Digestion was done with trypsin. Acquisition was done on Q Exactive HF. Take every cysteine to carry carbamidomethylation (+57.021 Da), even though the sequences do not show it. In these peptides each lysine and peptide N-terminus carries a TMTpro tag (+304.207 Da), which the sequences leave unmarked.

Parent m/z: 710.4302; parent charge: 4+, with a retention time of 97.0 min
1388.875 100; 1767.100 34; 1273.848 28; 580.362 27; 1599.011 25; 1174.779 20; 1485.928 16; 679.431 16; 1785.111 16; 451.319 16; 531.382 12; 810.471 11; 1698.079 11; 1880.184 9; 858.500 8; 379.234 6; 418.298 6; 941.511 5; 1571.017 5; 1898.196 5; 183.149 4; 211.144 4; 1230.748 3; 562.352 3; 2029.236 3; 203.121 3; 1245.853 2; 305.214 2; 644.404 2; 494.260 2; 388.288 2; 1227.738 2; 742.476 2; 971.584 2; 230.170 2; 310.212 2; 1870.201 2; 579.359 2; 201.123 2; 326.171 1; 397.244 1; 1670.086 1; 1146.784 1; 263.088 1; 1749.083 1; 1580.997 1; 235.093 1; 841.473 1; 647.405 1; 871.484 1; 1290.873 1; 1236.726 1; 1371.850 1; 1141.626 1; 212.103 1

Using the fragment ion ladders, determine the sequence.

From precursor m/z 710.4302 and charge 4+, the neutral mass comes to 2837.692 Da.

y ladder, read from the C-terminal end, beginning with water plus a proton (19.018):
y1 451.319: +432.301 = K(+304.21)
y2 580.362: +129.043 = E
y3 679.431: +99.069 = V
y4 810.471: +131.040 = M
y5 941.511: +131.040 = M
y7 1141.626: +200.115 = a mass that would fit L/I + S, or T + V
Whole peptide (MH+) minus the last y ion: 1697.07 = a gap of unknown composition

b series, N-terminal end first, starting from the mass of a proton (1.007):
b1 418.298: +417.291 = L/I with the terminal +304.21
b2 531.382: +113.084 = L/I
b4 742.476: +211.094 = a mass that would fit N + P
b5 1174.779: +432.303 = K(+304.21)
b6 1273.848: +99.069 = V
b7 1388.875: +115.027 = D
b8 1485.928: +97.053 = P
b9 1599.011: +113.083 = L/I
b10 1698.079: +99.068 = V
b11 1785.111: +87.032 = S
b12 1898.196: +113.085 = L/I
b13 2029.236: +131.040 = M

Partial sequence: LL<gap 211.094>KVDPLVSLMMVEK. Any L could be I.

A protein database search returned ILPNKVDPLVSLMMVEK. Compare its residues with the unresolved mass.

- PN: calculated 211.096, observed 211.094
Calculated mass 2837.694 Da; observed 2837.692 Da.

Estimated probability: 0.99
Fragment assignments: 451.319 y1; 580.362 y2; 679.431 y3; 810.471 y4; 941.511 y5; 1141.626 y7; 418.298 b1; 531.382 b2; 742.476 b4; 1174.779 b5; 1273.848 b6; 1388.875 b7; 1485.928 b8; 1599.011 b9; 1698.079 b10; 1785.111 b11; 1898.196 b12; 2029.236 b13; 562.352 y2-H2O; 1371.850 b7-NH3; 1580.997 b9-H2O; 1767.100 b11-H2O; 1880.184 b12-H2O; 1146.784 a5; 1245.853 a6; 1571.017 a9; 1670.086 a10; 1870.201 a12; 183.149 internal LP-CO; 201.123 internal SL; 211.144 internal LP; 212.103 internal PN; 235.093 internal MM-CO; 263.088 internal MM; 310.212 internal PLV; 326.171 internal DPL; 397.244 internal PLVS; 644.404 internal PNK; 647.405 internal KVD; 858.500 internal PNKVD; 305.214 intact tag